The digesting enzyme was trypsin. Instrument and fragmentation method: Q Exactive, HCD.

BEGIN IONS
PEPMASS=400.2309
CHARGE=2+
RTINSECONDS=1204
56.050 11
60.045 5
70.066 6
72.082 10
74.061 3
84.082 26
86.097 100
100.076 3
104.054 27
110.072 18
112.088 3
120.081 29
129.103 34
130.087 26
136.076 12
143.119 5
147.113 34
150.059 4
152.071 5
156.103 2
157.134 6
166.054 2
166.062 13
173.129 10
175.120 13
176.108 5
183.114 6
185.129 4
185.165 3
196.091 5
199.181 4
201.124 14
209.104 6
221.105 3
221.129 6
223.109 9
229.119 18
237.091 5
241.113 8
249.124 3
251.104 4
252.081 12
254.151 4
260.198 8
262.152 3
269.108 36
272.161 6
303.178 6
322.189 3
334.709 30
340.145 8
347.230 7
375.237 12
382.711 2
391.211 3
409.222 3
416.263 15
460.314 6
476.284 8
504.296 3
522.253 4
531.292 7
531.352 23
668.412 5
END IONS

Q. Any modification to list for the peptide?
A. No modifications to list.

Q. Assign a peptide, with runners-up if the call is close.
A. {"MHALSLK": "very high"}

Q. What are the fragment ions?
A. 147.113 (y1) | 260.198 (y2) | 347.230 (y3) | 460.314 (y4) | 531.352 (y5) | 668.412 (y6) | 334.709 (y6++) | 269.108 (b2) | 340.145 (b3) | 129.103 (y1-H2O) | 130.087 (y1-NH3) | 522.253 (b5-H2O) | 241.113 (a2) | 157.134 (internal AL-CO) | 173.129 (internal LS-CO) | 183.114 (internal LS-H2O) | 185.129 (internal AL) | 201.124 (internal LS) | 209.104 (internal HA) | 254.151 (internal ALS-H2O) | 272.161 (internal ALS) | 322.189 (internal HAL) | 409.222 (internal HALS) | 60.045 (imm. S) | 84.082 (imm. K-NH3) | 86.097 (imm. L/I) | 104.054 (imm. M) | 110.072 (imm. H)

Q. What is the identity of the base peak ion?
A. The ion at m/z 86.097 is imm. L/I, corresponding to the immonium ion of leucine or isoleucine.

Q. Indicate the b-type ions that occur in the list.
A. b2 and b3.

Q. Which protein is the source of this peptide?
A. Nuclear pore complex protein Nup155 (NUP155, O75694), residues 1241 to 1247.